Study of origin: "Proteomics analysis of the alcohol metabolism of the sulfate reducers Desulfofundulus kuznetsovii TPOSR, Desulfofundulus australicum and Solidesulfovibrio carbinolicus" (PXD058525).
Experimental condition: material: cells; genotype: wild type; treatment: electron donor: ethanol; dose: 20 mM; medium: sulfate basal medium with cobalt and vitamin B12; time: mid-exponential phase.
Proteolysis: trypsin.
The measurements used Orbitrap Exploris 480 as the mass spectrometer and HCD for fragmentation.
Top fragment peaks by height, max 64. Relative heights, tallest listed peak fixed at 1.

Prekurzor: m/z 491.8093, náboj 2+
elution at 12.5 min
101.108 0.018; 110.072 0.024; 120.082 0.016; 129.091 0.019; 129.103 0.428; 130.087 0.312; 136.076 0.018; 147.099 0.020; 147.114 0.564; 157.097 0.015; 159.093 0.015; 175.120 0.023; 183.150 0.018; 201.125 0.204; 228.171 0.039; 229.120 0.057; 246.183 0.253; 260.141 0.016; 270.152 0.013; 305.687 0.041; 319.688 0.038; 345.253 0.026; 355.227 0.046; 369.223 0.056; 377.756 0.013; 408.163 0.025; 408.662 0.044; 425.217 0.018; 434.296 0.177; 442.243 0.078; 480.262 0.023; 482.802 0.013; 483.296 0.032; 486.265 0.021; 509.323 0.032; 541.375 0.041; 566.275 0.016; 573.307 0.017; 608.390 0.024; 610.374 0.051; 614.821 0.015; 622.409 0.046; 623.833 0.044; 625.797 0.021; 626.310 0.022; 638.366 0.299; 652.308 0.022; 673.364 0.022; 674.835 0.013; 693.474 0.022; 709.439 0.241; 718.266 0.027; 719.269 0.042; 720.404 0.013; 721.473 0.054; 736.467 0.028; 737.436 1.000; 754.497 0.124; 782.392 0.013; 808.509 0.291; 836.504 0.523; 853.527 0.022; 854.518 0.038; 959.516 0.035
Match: DLGRPVVVK (prob. 99%)
Modified residues: none | Chemical formula: C44H79N13O12 | Theoretical neutral mass: 981.5971 Da | Mass error: +7.0 ppm | Protein: Phosphoribosylamine--glycine ligase (purD, A0A4V0YQQ2) | Precursor neutral mass: 981.604 Da
Interpreted peaks: b7 737.436; y1 147.114; b8 836.504; y1-H2O 129.103; y1-NH3 130.087; b6 638.366; a8 808.509; y2 246.183; a7 709.439; a2 201.125; y8++ 434.296; y7 754.497; b4 442.243; b2 229.120; b7++ 369.223; a6 610.374; y5 541.375; y2-H2O 228.171; b6++ 319.688; precursor-NH3++ 483.296; y3 345.253; immonium K 101.108; b4-NH3 425.217; b5++ 270.152; y7++ 377.756; b7-NH3 720.404; precursor-H2O++ 482.802